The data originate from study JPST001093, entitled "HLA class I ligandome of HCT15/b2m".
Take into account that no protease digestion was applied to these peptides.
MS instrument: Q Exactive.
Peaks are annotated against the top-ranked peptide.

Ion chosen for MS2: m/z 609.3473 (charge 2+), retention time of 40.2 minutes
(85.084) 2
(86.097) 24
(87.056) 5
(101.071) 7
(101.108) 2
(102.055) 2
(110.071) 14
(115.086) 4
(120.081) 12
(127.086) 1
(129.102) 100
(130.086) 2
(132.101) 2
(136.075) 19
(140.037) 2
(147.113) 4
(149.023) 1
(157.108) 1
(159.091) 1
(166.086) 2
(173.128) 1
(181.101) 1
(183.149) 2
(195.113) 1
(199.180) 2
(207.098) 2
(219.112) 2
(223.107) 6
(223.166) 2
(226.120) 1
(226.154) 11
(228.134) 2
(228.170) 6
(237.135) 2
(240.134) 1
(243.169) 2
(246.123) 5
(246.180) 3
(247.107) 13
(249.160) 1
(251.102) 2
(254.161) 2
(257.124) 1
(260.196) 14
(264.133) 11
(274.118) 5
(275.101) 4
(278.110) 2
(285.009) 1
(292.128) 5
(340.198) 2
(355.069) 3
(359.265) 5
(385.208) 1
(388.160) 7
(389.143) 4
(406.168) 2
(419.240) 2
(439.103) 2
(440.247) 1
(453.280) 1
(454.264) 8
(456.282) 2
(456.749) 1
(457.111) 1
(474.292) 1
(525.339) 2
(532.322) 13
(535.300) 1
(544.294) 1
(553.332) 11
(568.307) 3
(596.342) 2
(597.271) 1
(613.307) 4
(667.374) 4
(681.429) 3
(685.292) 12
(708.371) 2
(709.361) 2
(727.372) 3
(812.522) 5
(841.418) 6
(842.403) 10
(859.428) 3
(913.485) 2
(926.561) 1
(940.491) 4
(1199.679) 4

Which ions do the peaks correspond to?
y1 = 132.101, y2 = 260.196, y3 = 359.265, y4 = 474.292, y7 = 812.522, y8 = 926.561, b2 = 292.128, b3 = 406.168, b7 = 859.428, y2-17 = 243.169, y4-18 = 456.282, b2-18 = 274.118, b2-17 = 275.101, b3-18 = 388.160, b3-17 = 389.143, b5-18 = 613.307, b6-17 = 727.372, b7-18 = 841.418, b7-17 = 842.403, b8-18 = 940.491, a1 = 101.071, a2 = 264.133, internal NPK = 340.198, internal NPKL = 453.280, internal PKLD = 454.264, internal PKLDV = 553.332, internal PKLDVK = 681.429, imm. L/I = 86.097, imm. N = 87.056, imm. K = 101.108, imm. Y = 136.075

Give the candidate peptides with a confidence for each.
QYNPKLDVKL
Conf.: 99%